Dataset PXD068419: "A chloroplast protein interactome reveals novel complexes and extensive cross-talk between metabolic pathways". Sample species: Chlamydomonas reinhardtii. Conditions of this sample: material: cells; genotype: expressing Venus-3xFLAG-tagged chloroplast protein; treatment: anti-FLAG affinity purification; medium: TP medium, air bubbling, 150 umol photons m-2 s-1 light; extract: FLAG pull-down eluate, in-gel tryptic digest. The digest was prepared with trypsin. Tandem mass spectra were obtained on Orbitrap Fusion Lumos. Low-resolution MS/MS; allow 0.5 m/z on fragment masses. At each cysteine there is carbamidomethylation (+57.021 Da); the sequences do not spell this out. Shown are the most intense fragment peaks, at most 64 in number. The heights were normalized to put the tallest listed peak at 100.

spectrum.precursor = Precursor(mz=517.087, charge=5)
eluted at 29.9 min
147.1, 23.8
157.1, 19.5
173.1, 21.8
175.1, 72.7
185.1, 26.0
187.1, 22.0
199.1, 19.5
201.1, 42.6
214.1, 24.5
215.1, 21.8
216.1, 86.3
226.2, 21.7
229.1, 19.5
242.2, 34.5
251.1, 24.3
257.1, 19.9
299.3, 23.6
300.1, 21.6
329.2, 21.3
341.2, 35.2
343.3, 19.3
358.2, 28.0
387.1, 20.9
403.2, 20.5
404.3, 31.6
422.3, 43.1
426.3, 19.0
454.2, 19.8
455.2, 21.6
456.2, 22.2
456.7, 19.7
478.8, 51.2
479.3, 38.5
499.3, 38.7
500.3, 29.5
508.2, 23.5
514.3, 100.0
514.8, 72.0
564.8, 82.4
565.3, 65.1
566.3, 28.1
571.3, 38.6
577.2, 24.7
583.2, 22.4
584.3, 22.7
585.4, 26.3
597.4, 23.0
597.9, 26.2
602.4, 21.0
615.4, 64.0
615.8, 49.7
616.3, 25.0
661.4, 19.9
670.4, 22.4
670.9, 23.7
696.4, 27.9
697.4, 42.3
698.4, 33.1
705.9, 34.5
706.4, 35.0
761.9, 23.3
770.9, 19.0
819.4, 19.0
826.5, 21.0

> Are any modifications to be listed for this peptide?
None.

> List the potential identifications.
SQLKNPQDIEAQTTALQIASLRR
Posterior probability: 99%

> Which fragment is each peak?
216.1 b2, 564.8 y10^2+, 175.1 y1, 615.4 y11^2+, 478.8 y8^2+, 422.3 y7^2+, 571.3 b5, 585.4 y5-NH3, 577.2 b10^2+, 456.2 b8^2+, 329.2 b3, 602.4 y5, 229.1 b4^2+, 199.1 b2-NH3, 426.3 y3-H2O

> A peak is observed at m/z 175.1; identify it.
Peak at m/z 175.1, assigned y1: the last residue (R), charge 1+.

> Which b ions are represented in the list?
b2, b3, b4, b5, b8 and b10.

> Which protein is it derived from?
Calcium sensing receptor (CaS, Q75T33), residues 273 to 295; it is shared, with other genes numbering 1.

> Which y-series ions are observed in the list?
y1, y5, y7, y8, y10 and y11.